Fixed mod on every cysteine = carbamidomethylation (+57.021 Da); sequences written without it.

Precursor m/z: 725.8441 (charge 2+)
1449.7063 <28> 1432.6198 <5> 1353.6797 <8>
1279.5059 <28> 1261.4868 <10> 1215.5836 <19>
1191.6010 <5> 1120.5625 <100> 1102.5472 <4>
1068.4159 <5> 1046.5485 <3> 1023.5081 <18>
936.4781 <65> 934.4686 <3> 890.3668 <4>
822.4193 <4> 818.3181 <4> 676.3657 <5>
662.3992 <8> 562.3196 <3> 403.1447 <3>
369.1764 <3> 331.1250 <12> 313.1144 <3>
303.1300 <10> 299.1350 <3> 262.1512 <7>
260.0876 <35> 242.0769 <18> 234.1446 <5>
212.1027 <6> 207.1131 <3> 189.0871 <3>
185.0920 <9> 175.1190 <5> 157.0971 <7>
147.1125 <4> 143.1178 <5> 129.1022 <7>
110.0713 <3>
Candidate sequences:
1. GSDAPSPYNSLQSK, 0.99
Mods: none | Formula: C61H95N17O24 | Calculated mass: 1449.6736 Da | Precursor mass error: +0.0 ppm | Share of listed intensity explained: 65% | Cleavages seen: 8 of 13 | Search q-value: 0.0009 | Neutral mass: 1449.674 Da | Residues whose order the peaks leave open: G1-D3, P7-Y8, S10-Q12
Ions assigned:
147.1125 → y1
234.1446 → y2
562.3196 → y5
676.3657 → y6
936.4781 → y8
1023.5081 → y9
1120.5625 → y10
1191.6010 → y11
260.0876 → b3
331.1250 → b4
129.1022 → y1-H2O
1102.5472 → y10-H2O
242.0769 → b3-H2O
313.1144 → b4-H2O
303.1300 → a4
157.0971 → int(PS-CO)
185.0920 → int(PS)

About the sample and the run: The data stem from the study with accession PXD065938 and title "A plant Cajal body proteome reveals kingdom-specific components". Origin (species): Nicotiana benthamiana. Recorded for this sample: material: leaf nuclear fractions and isolated Cajal bodies; extract: fluorescence-activated sorted nuclei and particles, crosslink reversed; method: label-free, Orbitrap Exploris 480, top20 HCD; pooled peak list. Proteins were subjected to digestion with trypsin. These are deconvoluted peaks, so an ion of higher charge, the precursor included, can appear at its 1+ m/z.